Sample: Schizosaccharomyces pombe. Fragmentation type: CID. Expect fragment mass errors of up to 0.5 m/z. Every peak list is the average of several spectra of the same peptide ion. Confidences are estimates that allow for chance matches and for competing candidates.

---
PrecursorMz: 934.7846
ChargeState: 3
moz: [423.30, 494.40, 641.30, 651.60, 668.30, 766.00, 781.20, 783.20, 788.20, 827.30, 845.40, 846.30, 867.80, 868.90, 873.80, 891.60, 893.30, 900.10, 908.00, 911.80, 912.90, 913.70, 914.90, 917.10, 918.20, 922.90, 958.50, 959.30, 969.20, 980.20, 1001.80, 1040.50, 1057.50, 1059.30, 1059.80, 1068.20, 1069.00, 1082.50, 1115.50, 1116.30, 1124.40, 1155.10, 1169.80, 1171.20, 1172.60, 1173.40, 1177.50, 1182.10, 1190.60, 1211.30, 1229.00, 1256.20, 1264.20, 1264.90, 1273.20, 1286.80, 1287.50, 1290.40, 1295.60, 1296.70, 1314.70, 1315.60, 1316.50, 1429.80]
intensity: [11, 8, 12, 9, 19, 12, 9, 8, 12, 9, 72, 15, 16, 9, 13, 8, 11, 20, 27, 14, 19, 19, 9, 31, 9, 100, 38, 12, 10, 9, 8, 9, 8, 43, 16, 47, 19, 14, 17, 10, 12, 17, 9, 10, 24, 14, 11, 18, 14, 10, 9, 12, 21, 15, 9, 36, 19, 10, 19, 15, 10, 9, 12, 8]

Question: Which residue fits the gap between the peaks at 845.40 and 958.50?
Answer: The gap comes to 113.10. The residue that fits is leucine or isoleucine (L/I), residue mass 113.08.

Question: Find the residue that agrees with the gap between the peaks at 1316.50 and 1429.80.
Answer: The interval measures 113.30 and matches leucine or isoleucine (L/I), residue mass 113.08.

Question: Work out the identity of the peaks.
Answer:
494.40,y4
641.30,y5
668.30,b6
766.00,b14 2+
788.20,y6
827.30,y7-H2O
845.40,y7
846.30,y7 isotope
873.80,b16 2+
917.10,y16 2+
922.90,b17 2+
958.50,y8
1001.80,y18-H2O 2+
1040.50,y9-NH3 or a10
1057.50,y9
1059.30,y19-H2O 2+
1068.20,y19 2+
1155.10,b21 2+
1169.80,b11
1190.60,b22 2+
1264.20,b23 2+
1286.80,y23-H2O 2+
1295.60,y23 2+
1314.70,b24 2+
1316.50,b12
1429.80,b13

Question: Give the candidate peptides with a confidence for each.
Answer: VIDLNIDDAVTM[Oxidation]ITTNVLGM[Oxidation]M[Oxidation]AM[Oxidation]TR - very high

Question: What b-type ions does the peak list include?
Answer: b6, b11, b12, b13, b14, b16, b17, b21, b22, b23 and b24.